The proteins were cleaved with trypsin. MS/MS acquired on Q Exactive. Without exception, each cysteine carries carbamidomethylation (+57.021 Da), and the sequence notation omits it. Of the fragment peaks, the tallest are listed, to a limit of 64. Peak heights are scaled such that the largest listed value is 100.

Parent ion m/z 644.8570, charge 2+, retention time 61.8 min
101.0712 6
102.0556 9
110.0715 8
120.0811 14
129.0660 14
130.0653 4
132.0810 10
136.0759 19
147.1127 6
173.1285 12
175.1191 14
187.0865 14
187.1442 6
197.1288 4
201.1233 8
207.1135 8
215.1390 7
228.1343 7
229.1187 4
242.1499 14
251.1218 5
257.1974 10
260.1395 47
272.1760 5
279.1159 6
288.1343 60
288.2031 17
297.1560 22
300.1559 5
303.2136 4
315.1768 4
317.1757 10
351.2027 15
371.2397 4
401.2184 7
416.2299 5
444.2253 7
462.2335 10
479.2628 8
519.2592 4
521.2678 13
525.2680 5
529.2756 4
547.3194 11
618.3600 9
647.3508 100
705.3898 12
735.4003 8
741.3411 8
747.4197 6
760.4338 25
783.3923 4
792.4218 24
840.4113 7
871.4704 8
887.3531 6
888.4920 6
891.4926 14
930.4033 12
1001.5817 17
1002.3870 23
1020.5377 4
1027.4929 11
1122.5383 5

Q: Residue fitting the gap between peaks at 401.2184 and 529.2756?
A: The gap amounts to 128.0572; the matching residue is glutamine (Q) at residue mass 128.0586.

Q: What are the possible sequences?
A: TWIQIPAQFGK
Chance of being right: 99%

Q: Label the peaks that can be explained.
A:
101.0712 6 Q immonium
102.0556 9 n/a
110.0715 8 n/a
120.0811 14 F immonium
129.0660 14 n/a
130.0653 4 n/a
132.0810 10 n/a
136.0759 19 n/a
147.1127 6 y1
173.1285 12 n/a
175.1191 14 n/a
187.0865 14 n/a
187.1442 6 n/a
197.1288 4 n/a
201.1233 8 n/a
207.1135 8 n/a
215.1390 7 n/a
228.1343 7 n/a
229.1187 4 n/a
242.1499 14 internal-IQ
251.1218 5 n/a
257.1974 10 n/a
260.1395 47 a2
272.1760 5 n/a
279.1159 6 n/a
288.1343 60 b2
288.2031 17 n/a
297.1560 22 internal-PAQ
300.1559 5 n/a
303.2136 4 n/a
315.1768 4 n/a
317.1757 10 n/a
351.2027 15 y3
371.2397 4 n/a
401.2184 7 b3
416.2299 5 n/a
444.2253 7 internal-PAQF
462.2335 10 y4-NH3
479.2628 8 y4
519.2592 4 n/a
521.2678 13 n/a
525.2680 5 n/a
529.2756 4 b4
547.3194 11 n/a
618.3600 9 n/a
647.3508 100 y6
705.3898 12 n/a
735.4003 8 n/a
741.3411 8 n/a
747.4197 6 n/a
760.4338 25 y7
783.3923 4 n/a
792.4218 24 n/a
840.4113 7 n/a
871.4704 8 y8-NH3
887.3531 6 n/a
888.4920 6 y8
891.4926 14 n/a
930.4033 12 n/a
1001.5817 17 y9
1002.3870 23 n/a
1020.5377 4 n/a
1027.4929 11 n/a
1122.5383 5 n/a
Further peaks fit a co-eluting peptide: VGANEVLNIEVSSATSLAR [z=3] - y1 175.1191, b3 228.1343, y5 547.3194, y6 618.3600, y7 705.3898, y8 792.4218, y9 891.4926, y10 1020.5377